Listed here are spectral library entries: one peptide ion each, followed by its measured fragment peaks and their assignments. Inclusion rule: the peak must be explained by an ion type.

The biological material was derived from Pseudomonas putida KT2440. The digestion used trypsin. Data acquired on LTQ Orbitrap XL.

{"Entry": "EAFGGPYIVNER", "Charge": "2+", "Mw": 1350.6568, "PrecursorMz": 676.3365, "msms": [[120.08,999,"imm(F)"],[155.08,35,"GP internal"],[173.09,162,"a2"],[175.12,132,"y1"],[183.08,34,"b2-H2O"],[201.09,291,"b2"],[330.14,76,"b3-H2O"],[418.20,97,"y3"],[445.74,252,"y7++"],[517.27,516,"y4"],[630.36,229,"y5"],[793.42,36,"y6"],[890.48,439,"y7"],[947.50,297,"y8"],[1004.51,512,"y9"],[1151.57,77,"y10"]]}
Reliability: high, 99%